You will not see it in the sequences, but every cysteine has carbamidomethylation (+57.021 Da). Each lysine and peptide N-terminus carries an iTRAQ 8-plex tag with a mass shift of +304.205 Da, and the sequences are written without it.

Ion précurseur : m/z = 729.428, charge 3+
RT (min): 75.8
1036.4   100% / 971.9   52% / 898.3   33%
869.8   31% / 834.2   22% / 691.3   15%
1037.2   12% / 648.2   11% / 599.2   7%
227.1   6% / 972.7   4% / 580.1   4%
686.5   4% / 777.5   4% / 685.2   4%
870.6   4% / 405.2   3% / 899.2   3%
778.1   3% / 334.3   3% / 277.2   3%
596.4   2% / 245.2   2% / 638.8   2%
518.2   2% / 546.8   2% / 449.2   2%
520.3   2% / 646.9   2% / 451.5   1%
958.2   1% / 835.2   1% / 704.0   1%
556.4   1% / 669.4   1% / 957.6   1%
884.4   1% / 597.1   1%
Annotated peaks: y2 +EP = 245.2, b5(2+) = 596.4, b8(2+) +TNF = 777.5, b9(2+) +L = 834.2, b10(2+) +A = 869.8, b11(2+) +G = 898.3, b12(2+) +F = 971.9, b13(2+) +E = 1036.4, y2-18 = 227.1
Possible peptides:
1. LKEIVTNFLAGFEP, 99%
Cleavages seen: 7 of 13 | Precursor neutral mass: 2185.262 Da | Order taken from the database: L1-V5, T6-F8

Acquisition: Sample from Rattus rattus. The sample: material: INS-1E insulinoma cells; strain: INS-1E. Proteins were subjected to digestion with trypsin. The instrument in this experiment was LTQ Orbitrap Velos; ions were fragmented by CID. MS2 resolution: low (0.5 m/z tolerance).